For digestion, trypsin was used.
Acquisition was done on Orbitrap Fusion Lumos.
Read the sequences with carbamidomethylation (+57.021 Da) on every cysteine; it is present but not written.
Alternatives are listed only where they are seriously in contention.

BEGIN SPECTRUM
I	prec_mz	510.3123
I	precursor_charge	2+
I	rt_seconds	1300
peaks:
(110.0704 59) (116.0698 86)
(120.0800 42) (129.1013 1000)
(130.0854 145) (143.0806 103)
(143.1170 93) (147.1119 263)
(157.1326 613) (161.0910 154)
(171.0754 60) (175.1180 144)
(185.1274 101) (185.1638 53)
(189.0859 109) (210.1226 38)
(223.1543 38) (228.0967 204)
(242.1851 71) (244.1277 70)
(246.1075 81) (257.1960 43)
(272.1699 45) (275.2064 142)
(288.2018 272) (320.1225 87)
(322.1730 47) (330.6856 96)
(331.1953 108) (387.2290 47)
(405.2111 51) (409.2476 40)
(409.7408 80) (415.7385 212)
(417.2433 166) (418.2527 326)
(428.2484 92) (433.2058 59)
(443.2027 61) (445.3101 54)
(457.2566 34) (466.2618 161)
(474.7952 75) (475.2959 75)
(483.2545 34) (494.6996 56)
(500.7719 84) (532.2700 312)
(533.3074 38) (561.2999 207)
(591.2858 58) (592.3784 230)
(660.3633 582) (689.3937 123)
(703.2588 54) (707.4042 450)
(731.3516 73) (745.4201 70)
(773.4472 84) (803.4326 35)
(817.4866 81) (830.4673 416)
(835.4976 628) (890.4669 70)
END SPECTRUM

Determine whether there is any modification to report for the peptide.
Modifications to report: none.

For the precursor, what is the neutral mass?
1018.610 Da, from (m/z − 1.00728) × 2.

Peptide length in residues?
Number of residues: 9.

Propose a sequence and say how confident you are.
  AIKDFGIKK [firm]

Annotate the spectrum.
y1-H2O = 129.1013; y7 = 835.4976; a2 = 157.1326; y6 = 707.4042; y7++ = 418.2527; y1 = 147.1119; y5 = 592.3784; y1-NH3 = 130.0854; y2 = 275.2064; y6-H2O = 689.3937; b2 = 185.1274; b4 = 428.2484; internal DFG = 320.1225; y7-H2O = 817.4866; y7-NH3++ = 409.7408; y8++ isotope = 475.2959; y8++ = 474.7952; b7 = 745.4201; internal DFGI = 433.2058; y4 = 445.3101; y2-H2O = 257.1960; imm F = 120.0800; y7-H2O++ = 409.2476
Likely also present: STGIKDELR (2+), giving y1 = 175.1180; b2 = 189.0859; b3 = 246.1075; y2 = 288.2018; y3 = 417.2433; y4 = 532.2700; y5 = 660.3633; b7 = 731.3516; y6 = 773.4472; y7 = 830.4673